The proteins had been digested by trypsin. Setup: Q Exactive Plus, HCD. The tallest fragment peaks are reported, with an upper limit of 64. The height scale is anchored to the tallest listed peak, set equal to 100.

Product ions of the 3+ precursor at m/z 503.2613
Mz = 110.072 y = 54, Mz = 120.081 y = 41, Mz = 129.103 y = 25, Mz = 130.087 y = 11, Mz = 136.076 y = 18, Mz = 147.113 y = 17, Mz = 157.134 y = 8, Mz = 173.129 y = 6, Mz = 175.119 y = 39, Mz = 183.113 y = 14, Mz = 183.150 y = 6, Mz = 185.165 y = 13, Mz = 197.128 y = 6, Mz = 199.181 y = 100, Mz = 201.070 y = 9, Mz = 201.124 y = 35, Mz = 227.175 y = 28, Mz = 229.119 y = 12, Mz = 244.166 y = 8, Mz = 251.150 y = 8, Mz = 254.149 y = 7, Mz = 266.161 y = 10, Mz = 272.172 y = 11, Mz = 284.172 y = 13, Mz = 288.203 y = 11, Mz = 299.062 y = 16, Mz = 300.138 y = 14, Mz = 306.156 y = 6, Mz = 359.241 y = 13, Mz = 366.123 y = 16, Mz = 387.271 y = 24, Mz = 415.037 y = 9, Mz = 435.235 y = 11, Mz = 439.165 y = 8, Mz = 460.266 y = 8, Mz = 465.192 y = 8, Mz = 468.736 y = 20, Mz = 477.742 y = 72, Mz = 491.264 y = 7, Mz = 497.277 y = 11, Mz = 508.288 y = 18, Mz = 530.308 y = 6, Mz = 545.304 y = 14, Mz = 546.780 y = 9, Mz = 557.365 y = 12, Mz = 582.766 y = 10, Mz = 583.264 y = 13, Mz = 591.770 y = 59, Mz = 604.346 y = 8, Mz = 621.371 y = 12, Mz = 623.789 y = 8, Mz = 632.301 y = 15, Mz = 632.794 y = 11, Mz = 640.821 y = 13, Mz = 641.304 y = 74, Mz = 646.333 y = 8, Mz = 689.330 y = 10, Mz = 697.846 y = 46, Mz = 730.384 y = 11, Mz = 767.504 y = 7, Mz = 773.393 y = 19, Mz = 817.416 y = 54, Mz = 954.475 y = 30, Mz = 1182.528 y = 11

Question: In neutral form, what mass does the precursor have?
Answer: 1506.762 Da. Working: subtract the proton mass 1.00728 from the m/z, then multiply by 3.

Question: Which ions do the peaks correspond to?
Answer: 110.072 -> Imm-H, 175.119 -> y1, 199.181 -> a2, 227.175 -> b2, 288.203 -> y2, 366.123 -> internal C[+125.0477]H, 387.271 -> y3, 465.192 -> internal VC[+125.0477]H, 468.736 -> y8-H2O^2, 477.742 -> y8^2, 582.766 -> y9-H2O^2, 583.264 -> y9-H2O^2 13C, 591.770 -> y9^2, 632.301 -> y10-H2O^2, 632.794 -> y10-NH3^2, 641.304 -> y10^2, 689.330 -> y11-NH3^2, 697.846 -> y11^2, 730.384 -> y6, 817.416 -> y7, 954.475 -> y8, 1182.528 -> y9

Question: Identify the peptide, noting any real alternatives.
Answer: LLVC[+125.0477]HSNNDVLR
Reliability: 99%
Probable second peptide in the scan: KLEHLINEFVHK, 3+, precursor 502.95. Ions: 147.113 -> y1, 284.172 -> y2, 508.288 -> b4, 530.308 -> y4, 621.371 -> b5, 773.393 -> y6